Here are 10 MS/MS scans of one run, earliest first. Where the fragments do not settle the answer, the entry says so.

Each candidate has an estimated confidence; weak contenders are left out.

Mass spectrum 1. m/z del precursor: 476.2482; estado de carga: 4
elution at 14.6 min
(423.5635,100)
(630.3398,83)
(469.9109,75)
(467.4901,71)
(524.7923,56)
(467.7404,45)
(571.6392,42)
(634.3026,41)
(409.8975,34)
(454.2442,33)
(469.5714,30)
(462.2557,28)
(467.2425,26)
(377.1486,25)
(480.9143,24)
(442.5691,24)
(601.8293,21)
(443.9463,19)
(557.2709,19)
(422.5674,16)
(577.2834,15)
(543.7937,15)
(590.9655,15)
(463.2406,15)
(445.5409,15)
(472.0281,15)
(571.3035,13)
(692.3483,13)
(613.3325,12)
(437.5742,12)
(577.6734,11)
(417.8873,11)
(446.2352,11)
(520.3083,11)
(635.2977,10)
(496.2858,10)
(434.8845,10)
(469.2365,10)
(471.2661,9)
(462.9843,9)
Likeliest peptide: KKGHKVTIM(+15.99)NDGDSDKL [90%]
Monoisotopic mass: 1900.9677 Da
Explained peaks:
y4	462.2557
y5	577.2834
y6	634.3026
b9^2	520.3083
b11^3	423.5635
b12^3	442.5691
b13^3	480.9143
b16^3	590.9655

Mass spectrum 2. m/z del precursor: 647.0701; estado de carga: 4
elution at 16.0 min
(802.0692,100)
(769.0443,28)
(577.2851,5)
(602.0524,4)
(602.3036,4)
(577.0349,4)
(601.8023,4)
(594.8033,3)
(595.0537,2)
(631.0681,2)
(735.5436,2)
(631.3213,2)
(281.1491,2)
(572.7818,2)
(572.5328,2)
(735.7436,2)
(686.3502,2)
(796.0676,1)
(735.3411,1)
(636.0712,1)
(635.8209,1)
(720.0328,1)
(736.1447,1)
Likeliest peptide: AGEDKKRRESVETKNQAETM(+15.99)VY [60%]
Explained peaks:
y2	281.1491
b18^3	686.3502
b19^3	720.0328
b20^3	769.0443
b21^3	802.0692
parent-64^4	631.0681
parent-64^4 13C	631.3213

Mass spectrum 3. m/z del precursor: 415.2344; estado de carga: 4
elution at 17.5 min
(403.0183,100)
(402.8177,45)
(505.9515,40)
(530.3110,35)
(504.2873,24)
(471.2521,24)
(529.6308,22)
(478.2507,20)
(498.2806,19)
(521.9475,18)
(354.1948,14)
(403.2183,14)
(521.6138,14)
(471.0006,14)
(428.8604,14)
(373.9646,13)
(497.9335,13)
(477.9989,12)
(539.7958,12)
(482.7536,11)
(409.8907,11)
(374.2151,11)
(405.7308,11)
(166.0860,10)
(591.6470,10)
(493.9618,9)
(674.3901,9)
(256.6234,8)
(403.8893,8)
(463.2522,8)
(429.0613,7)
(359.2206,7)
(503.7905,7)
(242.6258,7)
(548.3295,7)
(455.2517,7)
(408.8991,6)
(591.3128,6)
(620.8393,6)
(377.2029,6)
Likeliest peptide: AAKFPHEREGIKKF [90%]
Monoisotopic mass: 1656.9100 Da
Explained peaks:
y1	166.0860
y8^2	503.7905
y10^2	620.8393
y11^3	463.2522
y12^3	505.9515
y13^3	529.6308
b13^3	498.2806

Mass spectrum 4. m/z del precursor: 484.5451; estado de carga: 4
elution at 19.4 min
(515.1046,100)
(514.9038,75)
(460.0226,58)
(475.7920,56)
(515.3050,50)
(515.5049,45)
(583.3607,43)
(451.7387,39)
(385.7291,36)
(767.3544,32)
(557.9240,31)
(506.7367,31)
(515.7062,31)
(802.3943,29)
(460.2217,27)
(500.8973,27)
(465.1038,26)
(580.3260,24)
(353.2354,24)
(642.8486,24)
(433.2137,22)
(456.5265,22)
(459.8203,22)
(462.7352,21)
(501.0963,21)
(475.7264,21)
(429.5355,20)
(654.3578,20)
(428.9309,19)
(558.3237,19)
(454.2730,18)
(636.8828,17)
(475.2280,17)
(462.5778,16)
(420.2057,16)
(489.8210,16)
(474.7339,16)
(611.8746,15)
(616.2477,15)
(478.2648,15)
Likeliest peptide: not identified

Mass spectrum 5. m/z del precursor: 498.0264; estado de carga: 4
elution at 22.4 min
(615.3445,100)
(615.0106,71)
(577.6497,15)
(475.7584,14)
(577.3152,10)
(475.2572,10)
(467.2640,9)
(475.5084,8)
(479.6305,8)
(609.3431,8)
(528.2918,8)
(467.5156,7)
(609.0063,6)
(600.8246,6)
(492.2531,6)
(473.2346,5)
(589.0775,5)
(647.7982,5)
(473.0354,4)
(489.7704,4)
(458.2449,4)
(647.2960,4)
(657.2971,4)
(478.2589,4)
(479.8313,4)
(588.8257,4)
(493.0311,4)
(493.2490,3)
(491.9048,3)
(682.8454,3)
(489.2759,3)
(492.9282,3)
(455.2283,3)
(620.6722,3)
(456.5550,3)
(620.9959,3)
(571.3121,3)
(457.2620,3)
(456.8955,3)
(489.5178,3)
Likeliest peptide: not identified

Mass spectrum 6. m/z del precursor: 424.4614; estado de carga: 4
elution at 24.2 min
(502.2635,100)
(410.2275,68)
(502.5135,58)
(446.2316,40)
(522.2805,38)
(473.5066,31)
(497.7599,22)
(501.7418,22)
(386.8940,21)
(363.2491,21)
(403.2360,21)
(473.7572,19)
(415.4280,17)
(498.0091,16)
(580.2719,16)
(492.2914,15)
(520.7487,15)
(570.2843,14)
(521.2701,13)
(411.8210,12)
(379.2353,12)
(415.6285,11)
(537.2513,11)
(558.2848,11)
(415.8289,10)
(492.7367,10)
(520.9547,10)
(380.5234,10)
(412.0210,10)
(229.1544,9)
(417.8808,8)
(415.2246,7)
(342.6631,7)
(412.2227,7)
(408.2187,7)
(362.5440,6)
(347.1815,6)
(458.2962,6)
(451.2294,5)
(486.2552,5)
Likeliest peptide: M(+15.99)RRQTEPSIEERF [80%]
Explained peaks:
y3	451.2294
y4	580.2719
y5^2	347.1815
b8^2	501.7418
b9^2	558.2848
b8-18^2	492.7367

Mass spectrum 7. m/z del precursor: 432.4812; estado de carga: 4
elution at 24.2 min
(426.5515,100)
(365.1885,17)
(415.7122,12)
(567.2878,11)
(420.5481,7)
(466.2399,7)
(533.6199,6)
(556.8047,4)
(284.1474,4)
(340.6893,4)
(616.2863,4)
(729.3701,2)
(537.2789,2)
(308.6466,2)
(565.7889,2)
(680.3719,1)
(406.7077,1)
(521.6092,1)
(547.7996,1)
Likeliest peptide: WALAGHRPTGLSAVSGF [45%]; or SAGKGRPAATTAPASLEAA [5%]
Different peptides fit this precursor.
Explained peaks under the best match:
y6	567.2878
y7	680.3719

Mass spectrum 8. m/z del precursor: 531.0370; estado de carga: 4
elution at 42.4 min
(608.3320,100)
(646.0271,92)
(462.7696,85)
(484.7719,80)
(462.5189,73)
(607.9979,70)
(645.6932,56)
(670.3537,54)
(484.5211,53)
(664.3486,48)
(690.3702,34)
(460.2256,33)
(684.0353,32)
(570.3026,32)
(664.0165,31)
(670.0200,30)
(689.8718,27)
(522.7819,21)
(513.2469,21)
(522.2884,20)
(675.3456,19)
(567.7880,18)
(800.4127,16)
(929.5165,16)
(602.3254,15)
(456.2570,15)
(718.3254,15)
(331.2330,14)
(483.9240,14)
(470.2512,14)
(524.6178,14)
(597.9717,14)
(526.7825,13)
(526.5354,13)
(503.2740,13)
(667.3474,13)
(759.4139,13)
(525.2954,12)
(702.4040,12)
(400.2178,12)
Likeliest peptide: ADILEHRQEQIKAEEAKL [85%]
Monoisotopic mass: 2120.1226 Da
Explained peaks:
y3	331.2330
y14^3	570.3026
y15^3	607.9979
y16^3	645.6932
y16^4	484.5211
y17^3	684.0353
b11^2	667.3474
b17^3	664.0165
parent-18^4	526.5354
parent-17^4	526.7825
y16^4 13C	484.7719
y15^3 13C	608.3320
y16^3 13C	646.0271
b17^3 13C	664.3486

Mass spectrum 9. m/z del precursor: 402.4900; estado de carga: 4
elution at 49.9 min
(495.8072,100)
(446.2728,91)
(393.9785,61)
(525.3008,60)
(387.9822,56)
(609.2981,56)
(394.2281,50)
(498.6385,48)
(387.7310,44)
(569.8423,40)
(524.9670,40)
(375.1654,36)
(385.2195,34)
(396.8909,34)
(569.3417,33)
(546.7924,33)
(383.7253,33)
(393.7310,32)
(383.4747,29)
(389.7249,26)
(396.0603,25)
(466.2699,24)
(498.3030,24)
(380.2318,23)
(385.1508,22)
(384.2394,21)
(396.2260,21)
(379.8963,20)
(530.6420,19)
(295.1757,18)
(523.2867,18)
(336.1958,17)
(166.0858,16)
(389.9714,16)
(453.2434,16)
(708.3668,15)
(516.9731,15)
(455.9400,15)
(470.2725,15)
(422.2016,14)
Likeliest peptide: NKLNFVRVINKVY [90%]
Monoisotopic mass: 1605.9355 Da
Explained peaks:
y4	523.2867
y7^2	446.2728
y8^2	495.8072
y9^2	569.3417
y9^3	379.8963
y12^3	498.3030
b4	470.2725
b4-17	453.2434
y9^3 13C	380.2318
y9^2 13C	569.8423

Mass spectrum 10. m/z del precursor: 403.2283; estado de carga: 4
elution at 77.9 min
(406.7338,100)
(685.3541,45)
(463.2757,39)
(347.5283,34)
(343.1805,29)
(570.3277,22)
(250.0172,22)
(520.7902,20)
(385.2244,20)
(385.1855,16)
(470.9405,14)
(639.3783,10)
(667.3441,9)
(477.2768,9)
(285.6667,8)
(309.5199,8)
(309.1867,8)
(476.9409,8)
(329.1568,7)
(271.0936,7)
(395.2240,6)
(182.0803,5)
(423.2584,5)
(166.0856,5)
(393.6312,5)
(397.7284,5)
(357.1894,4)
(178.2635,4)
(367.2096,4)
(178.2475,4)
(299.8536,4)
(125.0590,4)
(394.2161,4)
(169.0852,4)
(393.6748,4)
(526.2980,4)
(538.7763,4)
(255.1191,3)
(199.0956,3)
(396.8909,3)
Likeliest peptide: DKRVAELLDFKIY [95%]
Monoisotopic mass: 1608.8875 Da
Explained peaks:
y1	182.0803
y3	423.2584
y5	685.3541
y5^2	343.1805
b5	570.3277
b5^2	285.6667
b7^2	406.7338
b8^2	463.2757
b8^3	309.1867
b9^2	520.7902
b9^3	347.5283
b12^3	476.9409
y5-18	667.3441
b7-18^2	397.7284
b8^3 13C	309.5199
b12^3 13C	477.2768

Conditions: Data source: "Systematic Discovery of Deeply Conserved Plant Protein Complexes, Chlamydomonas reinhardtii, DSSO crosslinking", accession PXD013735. organism=Chlamydomonas reinhardtii. Conditions of this sample: run type: fraction series; strain: UTEX 90; material: whole-cell native extract; treatment: DSSO crosslinking (0.5 mM, 1 hour); extract: size exclusion chromatography fraction of native extract; fraction: SEC fraction 19. Proteins were subjected to digestion with chymotrypsin. Instrument = Orbitrap Fusion Lumos; fragmentation = CID.